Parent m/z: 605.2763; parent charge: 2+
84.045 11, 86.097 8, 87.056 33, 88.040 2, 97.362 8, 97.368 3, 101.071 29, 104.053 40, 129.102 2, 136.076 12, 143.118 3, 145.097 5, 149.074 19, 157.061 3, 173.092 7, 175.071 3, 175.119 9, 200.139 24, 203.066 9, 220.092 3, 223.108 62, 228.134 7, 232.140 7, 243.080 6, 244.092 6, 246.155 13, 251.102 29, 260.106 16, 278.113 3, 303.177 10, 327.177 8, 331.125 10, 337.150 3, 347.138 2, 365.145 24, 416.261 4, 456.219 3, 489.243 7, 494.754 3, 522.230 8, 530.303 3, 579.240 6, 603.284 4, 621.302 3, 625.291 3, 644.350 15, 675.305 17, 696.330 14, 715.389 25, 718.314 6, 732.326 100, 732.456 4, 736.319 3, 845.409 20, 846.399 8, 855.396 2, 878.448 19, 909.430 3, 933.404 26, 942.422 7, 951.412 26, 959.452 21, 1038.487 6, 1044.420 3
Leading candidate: SYNIGGENEAR (0.99)
Molecular formula: C49H76N16O20 | Theoretical neutral mass: 1208.5422 Da | Matched intensity: 52% | Backbone bonds with an ion: 7 of 10 | Observed mass: 1208.538 Da | Stretches of unproven order: S1-Y2, G6-E7, N8-E9
Labelled peaks: 732.326 [y7], 223.108 [a2], 87.056 [imm. N], 251.102 [b2], 200.139 [internal-NI-CO], 365.145 [b3], 959.452 [y9], 845.409 [y8], 675.305 [y6], 246.155 [y2], 136.076 [imm. Y], 84.045 [imm. E-H2O], 175.119 [y1], 86.097 [imm. L/I], 942.422 [y9-NH3], 489.243 [y4], 228.134 [internal-NI], 244.092 [internal-EN], 278.113 [internal-YN], 337.150 [a3], 347.138 [b3-H2O]

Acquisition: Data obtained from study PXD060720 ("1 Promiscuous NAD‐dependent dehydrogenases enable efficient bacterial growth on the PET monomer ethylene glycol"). This one is from Paracoccus denitrificans SD1. Sample conditions: material: cells. The proteins were cleaved with trypsin. Instrument: Orbitrap Exploris 480 (fragmentation by HCD).